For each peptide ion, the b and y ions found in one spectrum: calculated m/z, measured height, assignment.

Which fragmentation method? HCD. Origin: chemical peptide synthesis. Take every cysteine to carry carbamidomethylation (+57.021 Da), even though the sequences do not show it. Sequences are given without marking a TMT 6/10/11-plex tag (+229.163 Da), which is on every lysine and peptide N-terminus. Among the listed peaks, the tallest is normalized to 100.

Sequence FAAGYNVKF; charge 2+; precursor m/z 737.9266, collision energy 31
[655.387,100] b8(2+)
[1098.615,60] y8
[377.239,54] b1
[448.276,49] b2
[956.540,48] y6
[1027.577,48] y7
[523.344,45] y2
[519.313,42] b3
[853.441,42] b6
[952.509,34] b7
[736.456,32] y4
[739.398,26] b5
[576.334,21] b4
[622.413,17] y3
[899.519,16] y5

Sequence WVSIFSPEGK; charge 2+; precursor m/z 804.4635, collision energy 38
[659.393,100] y4
[416.250,96] b1
[433.297,66] y2
[602.350,66] b3
[746.425,62] y5
[893.493,55] y6
[515.318,47] b2
[1093.609,44] y8
[715.434,38] b4
[862.502,33] b5
[376.276,31] y1
[949.534,29] b6
[1192.677,23] y9
[1006.577,13] y7
[1175.630,8] b8
[562.340,6] y3

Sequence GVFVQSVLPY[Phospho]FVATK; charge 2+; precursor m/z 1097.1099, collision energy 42
[533.328,100] b3
[386.260,86] b2
[847.488,53] b6
[632.397,52] b4
[287.192,47] b1
[376.276,45] y1
[760.456,44] b5
[548.361,43] y3
[477.323,42] y2
[946.556,22] b7
[1059.640,18] b8
[647.429,13] y4
[1134.580,12] y7
[794.497,10] y5
[1247.664,3] y8
[567.794,1] y7(2+)
[1433.764,1] y10

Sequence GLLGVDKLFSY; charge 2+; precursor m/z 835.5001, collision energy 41
[784.477,100] b6
[400.276,68] b2
[570.381,55] b4
[287.192,49] b1
[513.360,42] b3
[571.371,42] b7(2+)
[886.524,32] y5
[669.450,25] b5
[627.913,18] b8(2+)
[1157.640,13] y8
[701.447,12] b9(2+)
[1001.551,11] y6
[1270.724,6] y9
[744.963,5] b10(2+)
[269.113,3] y2
[182.081,2] y1

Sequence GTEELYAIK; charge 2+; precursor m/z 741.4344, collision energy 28
[376.276,100] y1
[723.460,47] y4
[560.397,44] y3
[759.409,43] b5
[646.325,42] b4
[489.360,38] y2
[993.509,38] b7
[517.282,34] b3
[1106.593,33] b8
[922.472,30] b6
[836.544,24] y5
[965.587,17] y6
[388.239,13] b2
[287.192,12] b1
[1094.630,7] y7
[1195.677,5] y8

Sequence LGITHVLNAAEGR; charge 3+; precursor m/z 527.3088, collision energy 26
[376.237,100] b5(2+)
[730.384,76] y7
[425.771,67] b6(2+)
[617.300,44] y6
[614.407,27] b4
[482.313,23] b7(2+)
[829.453,22] y8
[539.335,14] b8(2+)
[751.466,14] b5
[232.140,12] y2
[503.257,12] y5
[574.853,11] b9(2+)
[432.220,10] y4
[483.759,8] y9(2+)
[674.893,8] b11(2+)
[513.360,5] b3
[610.372,4] b10(2+)
[361.183,3] y3
[175.119,2] y1
[534.283,2] y10(2+)
[703.404,2] b12(2+)
[850.535,2] b6
[400.276,1] b2
[415.230,1] y8(2+)
[966.512,1] y9